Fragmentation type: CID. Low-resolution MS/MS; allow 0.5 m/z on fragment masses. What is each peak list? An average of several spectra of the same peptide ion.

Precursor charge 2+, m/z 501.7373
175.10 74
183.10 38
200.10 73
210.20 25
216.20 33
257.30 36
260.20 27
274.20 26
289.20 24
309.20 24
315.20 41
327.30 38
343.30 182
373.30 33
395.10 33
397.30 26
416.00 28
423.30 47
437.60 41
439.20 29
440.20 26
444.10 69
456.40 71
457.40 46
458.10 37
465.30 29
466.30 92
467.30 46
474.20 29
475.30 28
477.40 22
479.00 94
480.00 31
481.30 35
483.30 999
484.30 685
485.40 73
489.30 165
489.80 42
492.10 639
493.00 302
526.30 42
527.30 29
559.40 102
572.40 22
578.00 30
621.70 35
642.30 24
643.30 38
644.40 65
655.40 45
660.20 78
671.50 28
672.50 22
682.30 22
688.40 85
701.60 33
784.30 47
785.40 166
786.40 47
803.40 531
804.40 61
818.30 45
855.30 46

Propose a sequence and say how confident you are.
AQDECLPAR
ID confidence: 99%

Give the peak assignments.
175.10 -> y1 | 343.30 -> y3 | 456.40 -> y4 | 559.40 -> y5 | 688.40 -> y6 | 803.40 -> y7 | 466.30 -> y8++ | 200.10 -> b2 | 315.20 -> b3 | 444.10 -> b4 | 660.20 -> b6 | 785.40 -> y7-H2O | 183.10 -> b2-NH3 | 642.30 -> b6-H2O | 643.30 -> b6-NH3 | 804.40 -> y7 isotope

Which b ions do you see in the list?
b2, b3, b4 and b6.

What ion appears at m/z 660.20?
The m/z 660.20 peak is b6, meaning the first 6 residues (AQDECL), charge 1+.

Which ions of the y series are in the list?
y1, y3, y4, y5, y6, y7 and y8.